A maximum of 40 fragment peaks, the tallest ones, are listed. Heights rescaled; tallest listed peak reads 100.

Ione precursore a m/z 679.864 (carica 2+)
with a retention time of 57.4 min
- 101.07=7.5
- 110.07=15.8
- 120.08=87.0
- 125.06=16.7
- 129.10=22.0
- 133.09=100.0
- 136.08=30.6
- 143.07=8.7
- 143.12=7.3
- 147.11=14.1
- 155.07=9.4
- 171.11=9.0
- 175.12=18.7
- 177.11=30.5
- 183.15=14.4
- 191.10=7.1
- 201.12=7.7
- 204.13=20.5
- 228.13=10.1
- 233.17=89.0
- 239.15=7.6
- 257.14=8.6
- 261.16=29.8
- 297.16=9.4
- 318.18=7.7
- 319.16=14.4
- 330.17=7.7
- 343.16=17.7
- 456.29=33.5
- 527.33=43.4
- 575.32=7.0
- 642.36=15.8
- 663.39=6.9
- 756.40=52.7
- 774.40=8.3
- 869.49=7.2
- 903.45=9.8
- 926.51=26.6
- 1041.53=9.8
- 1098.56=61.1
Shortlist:
  FLGDGINDAPALR 99%
PTMs: none
Calculated monoisotopic mass: 1357.6990 Da
Share of listed intensity explained: 58%
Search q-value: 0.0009
Observed mass: 1357.713 Da
Order not shown by the fragments: F1-L2, P10-L12
Fragment ions: 120.08 immonium F; 143.12 internal LG-CO; 171.11 internal LG; 175.12 y1; 228.13 internal IN; 233.17 a2; 261.16 b2; 318.18 b3; 343.16 internal IND; 456.29 y4; 527.33 y5; 642.36 y6; 756.40 y7; 869.49 y8; 926.51 y9; 1041.53 y10; 1098.56 y11

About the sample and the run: enzyme=trypsin. Fragmentation: HCD; instrument: Q Exactive.